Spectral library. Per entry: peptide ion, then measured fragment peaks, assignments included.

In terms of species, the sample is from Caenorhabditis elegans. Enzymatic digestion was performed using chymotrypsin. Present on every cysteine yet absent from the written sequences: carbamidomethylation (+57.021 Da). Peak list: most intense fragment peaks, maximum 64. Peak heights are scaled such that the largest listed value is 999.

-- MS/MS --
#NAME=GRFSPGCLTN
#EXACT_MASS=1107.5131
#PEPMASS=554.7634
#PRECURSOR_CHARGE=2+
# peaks
110.0716 = 21
120.0809 = 26 = imm F
129.1023 = 67
133.0422 = 123 = imm C(cam)
133.0609 = 553 = y1
136.0757 = 31
150.0583 = 39
155.0817 = 35 = int(PG)
172.1082 = 54
182.0813 = 26
187.1444 = 42
197.1035 = 97 = b2-NH3
197.1287 = 24
199.0715 = 69
214.1301 = 74 = b2
216.0982 = 80 = y2-H2O
217.0821 = 214 = y2-NH3
224.1032 = 22
234.1087 = 420 = y2
244.0931 = 32
246.1272 = 42 = int(CL-CO)
273.1452 = 28 = b5++
274.1223 = 31 = int(CL)
287.1175 = 45
315.1127 = 135 = int(PGC)
329.1825 = 44 = y3-H2O
332.1390 = 23
361.1986 = 46 = b3
375.1702 = 41 = int(CLT)
400.2019 = 39
420.2358 = 138 = a4
424.2165 = 36
428.1970 = 50 = int(PGCL)
448.2310 = 332 = b4
511.2350 = 32
529.2456 = 22 = int(PGCLT)
574.3105 = 57 = a6
602.3052 = 468 = b6
619.3322 = 191
641.3184 = 21
645.3467 = 49
661.2982 = 48 = y6
671.3267 = 542
734.3410 = 409 = a7
744.3262 = 39 = b7-H2O
745.3113 = 43 = b7-NH3
756.4156 = 29
758.3796 = 39
761.3271 = 34
762.3360 = 999 = b7
784.4099 = 41
847.4254 = 996 = a8
867.4478 = 21
875.4202 = 339 = b8
904.4446 = 36
930.4619 = 35
932.4478 = 89
948.4730 = 277 = a9
958.4559 = 74 = b9-H2O
966.4983 = 40
976.4682 = 263 = b9
1001.4969 = 27
1027.4827 = 26
1090.5118 = 36
Estimated confidence: 99%

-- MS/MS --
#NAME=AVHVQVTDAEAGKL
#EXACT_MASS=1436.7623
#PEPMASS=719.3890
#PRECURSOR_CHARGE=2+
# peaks
129.1021 = 999
147.1132 = 55
157.1336 = 56
159.0768 = 104
166.0562 = 136
169.0969 = 56
171.1133 = 57 = b2
178.2979 = 70
186.1239 = 418 = int(GK)
197.1288 = 82
201.0872 = 56 = int(AE)
201.1237 = 85 = int(VT)
209.1400 = 170 = int(VH-CO)
215.1030 = 190
215.1391 = 83
217.1367 = 70
222.0954 = 65
228.1344 = 130 = int(VQ)
229.1176 = 55
231.0980 = 95
233.1505 = 122
237.1349 = 193 = int(VH)
240.1344 = 155
257.1620 = 99 = int(AGK)
260.1976 = 218 = y2
272.1246 = 98 = int(AEA)
290.1620 = 206 = b3-H2O
302.1353 = 67
308.1724 = 985 = b3
317.2183 = 182 = y3
318.1461 = 88
330.1303 = 697
347.1832 = 76
388.2564 = 147 = y4
399.1526 = 81
401.2032 = 85
407.2409 = 331 = b4
417.1640 = 65 = int(TDAE)
460.5259 = 57
470.1900 = 130
488.1992 = 102
499.2874 = 76 = y5-H2O
516.2294 = 62
535.3004 = 278 = b5
547.2348 = 68
588.3358 = 90 = y6
634.3787 = 82
680.3351 = 62
751.3843 = 70
758.3234 = 140
804.4125 = 136 = y8
850.4429 = 106 = b8
880.4173 = 85
903.4809 = 115 = y9
921.4805 = 220 = b9
1008.4763 = 65
1014.5158 = 113 = y10-NH3
1031.5399 = 273 = y10
1050.5237 = 256 = b10
1110.4556 = 65
1121.5603 = 114 = b11
1130.6078 = 193 = y11
1178.5797 = 101 = b12
1267.6549 = 79
Estimated confidence: 99%

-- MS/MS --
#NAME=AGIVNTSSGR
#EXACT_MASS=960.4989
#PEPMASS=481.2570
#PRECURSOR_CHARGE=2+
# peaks
101.0712 = 11 = a2
110.0711 = 41
112.0871 = 16 = imm R-NH3
120.0808 = 11
129.0660 = 30 = b2
129.1023 = 133
136.0758 = 20
143.1175 = 45 = int(GI-CO)
156.0769 = 34
158.0926 = 35 = y1-NH3
169.0974 = 16
171.1130 = 35 = int(GI)
175.1192 = 52 = y1
183.1127 = 10
185.1651 = 79 = int(IV-CO)
186.1239 = 12 = int(VN-CO)
187.1443 = 37
188.1031 = 10 = int(NT-CO)
197.0920 = 16
197.1286 = 28
213.1599 = 22 = int(IV)
214.1189 = 42 = int(VN)
214.1553 = 75 = a3
216.0982 = 53 = int(NT)
232.1406 = 20 = y2
242.1502 = 348 = b3
243.1088 = 13
246.1273 = 15
263.1396 = 61
270.1820 = 17 = int(GIV)
294.1453 = 10
302.1462 = 82 = y3-NH3
311.1726 = 14
313.2241 = 33 = a4
315.1670 = 14 = int(VNT)
319.1731 = 54 = y3
341.2187 = 13 = b4
343.1679 = 15
372.1514 = 19
384.1890 = 11
387.1630 = 27
389.1785 = 26 = y4-NH3
406.2049 = 205 = y4
463.2293 = 13
489.2427 = 30 = y5-H2O
507.2528 = 311 = y5
572.2424 = 18
577.2702 = 13
589.2701 = 27
603.2849 = 121 = y6-H2O
621.2953 = 999 = y6
632.2645 = 15
683.3128 = 15
700.3375 = 54
702.3527 = 74 = y7-H2O
720.3641 = 723 = y7
731.3329 = 24
746.4185 = 32
819.4747 = 11
833.4493 = 26 = y8
890.4682 = 30 = y9
Estimated confidence: 99%

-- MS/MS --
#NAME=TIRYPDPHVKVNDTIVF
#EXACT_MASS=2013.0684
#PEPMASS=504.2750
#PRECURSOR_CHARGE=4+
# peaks
166.0867 = 301 = y1
187.1446 = 46 = a2
207.1250 = 12 = int(PH-CO)
226.1183 = 11
230.0775 = 10 = int(ND)
235.1196 = 100 = int(PH)
265.1556 = 14 = y2
334.1884 = 27 = int(PHV)
371.2408 = 32 = b3
383.7153 = 16
390.1646 = 11
395.7151 = 22
429.7470 = 13
432.2417 = 38
462.2825 = 16 = int(PHVK)
515.2288 = 10
530.2948 = 13
532.2521 = 14 = int(RYPD)
534.3072 = 20 = b4
556.3113 = 11
558.2908 = 12
561.3549 = 15 = int(PHVKV)
601.2731 = 13
644.8638 = 26 = b11-H2O++
648.3881 = 14
657.3572 = 15
671.3785 = 14
674.3995 = 48
702.3586 = 18
746.3847 = 999 = b6
790.4229 = 25
797.4229 = 11
801.4076 = 12
804.9307 = 16
843.4349 = 20 = b7
856.4348 = 22
861.4736 = 14
863.4784 = 10
873.4616 = 106
891.4702 = 109 = y15-H2O++
941.5220 = 14
952.5023 = 41 = a8
958.5534 = 15
976.5589 = 19
980.4972 = 84 = b8
986.5474 = 10
1004.5548 = 37
1051.5681 = 46 = a9
1079.5637 = 129 = b9
1096.5883 = 24
1306.7319 = 19 = b11
1420.7699 = 16 = b12
1518.7765 = 16 = b13-NH3
1535.8014 = 26 = b13
1618.8384 = 44 = b14-H2O
1636.8519 = 54 = b14
1749.9290 = 27 = b15
Estimated confidence: 99%

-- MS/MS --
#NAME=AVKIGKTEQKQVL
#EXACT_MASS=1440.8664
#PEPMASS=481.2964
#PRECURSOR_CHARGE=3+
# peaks
129.1023 = 999
132.1016 = 124 = y1
136.0870 = 60
143.1182 = 531 = a2
156.0769 = 47
164.0821 = 31
166.0862 = 32
171.1130 = 133 = b2
183.1129 = 62
186.1238 = 90
195.1129 = 51
197.1650 = 82
200.1395 = 30
203.1026 = 37
228.1349 = 41
228.1707 = 59
231.1708 = 80 = y2
239.1504 = 42
242.1865 = 37
257.1607 = 32
299.2079 = 88 = b3
301.1148 = 32
303.1460 = 38
359.1575 = 34 = int(TEQ)
371.5641 = 32
385.1940 = 31
412.2929 = 93 = b4
427.3041 = 57 = int(KIGK)
436.2210 = 31
464.1864 = 30
465.7913 = 57
487.2529 = 35 = int(KTEQ)
525.2778 = 44
589.2783 = 49
596.3178 = 57
615.3123 = 45
660.3156 = 111
672.3699 = 88
714.3809 = 39
716.2695 = 31
782.4169 = 90
785.4524 = 124
800.4299 = 62
802.4810 = 36
871.5027 = 41
895.5038 = 111
898.4555 = 83
899.4966 = 77
913.5302 = 75
913.5477 = 68
967.5679 = 57
984.5854 = 84
1012.5822 = 91 = y9-H2O
1022.5601 = 31
1023.5959 = 105
1030.5907 = 77 = y9
1041.6082 = 157
1083.6567 = 44 = b10
1095.6577 = 112
1112.6808 = 104
1122.6610 = 34
1140.6771 = 80
1211.7152 = 48 = b11
1271.7719 = 66 = y11
Estimated confidence: 99%

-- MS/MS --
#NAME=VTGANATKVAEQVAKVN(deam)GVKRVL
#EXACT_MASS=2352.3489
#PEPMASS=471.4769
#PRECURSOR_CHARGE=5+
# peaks
158.0927 = 42 = int(AN-CO)
159.0767 = 222 = int(TG)
166.0865 = 50
171.1130 = 51 = int(VA)
171.1493 = 53
173.1288 = 263 = a2
183.1496 = 54
186.0877 = 107 = int(AN)
197.1288 = 52
200.1398 = 182 = int(AK)
212.1031 = 56
229.1552 = 189
243.1093 = 69 = int(GAN)
243.1461 = 45
244.0933 = 176
258.1089 = 40 = int(EQ)
299.2080 = 41 = y5-NH3++
329.1465 = 78 = int(AEQ)
339.1673 = 42 = int(EQV-H2O)
343.1982 = 40 = int(KVN(deam))
357.1769 = 45 = int(EQV)
370.1738 = 37
387.2721 = 48 = y3
398.1670 = 45
400.2578 = 45 = int(ATKV)
415.1958 = 51
428.2156 = 56 = int(VAEQ)
515.3683 = 112 = y4
585.3346 = 43
614.4366 = 39 = y5
642.3605 = 48
655.3842 = 49
657.3586 = 37
671.4583 = 782 = y6
673.3972 = 50
713.3954 = 51
723.4156 = 41
726.4161 = 55
744.4630 = 75
786.4860 = 999 = y7
842.4409 = 75
867.5428 = 45
885.5543 = 587 = y8
940.5150 = 49
941.5946 = 84
970.5018 = 44
1012.5436 = 40
1013.6508 = 295 = y9
1084.6876 = 420 = y10
1183.7556 = 245 = y11
1293.8036 = 103
1311.8162 = 91 = y12
1422.8457 = 68 = y13-H2O
1440.8604 = 97 = y13
1511.8953 = 328 = y14
1592.9507 = 48 = y15-H2O
1610.9652 = 325 = y15
1739.0615 = 139 = y16
1840.1075 = 144 = y17
1911.1490 = 60 = y18
2008.1737 = 61 = y19-NH3
2025.1873 = 82 = y19
2096.2239 = 39 = y20
2153.2522 = 65 = y21
Estimated confidence: 99%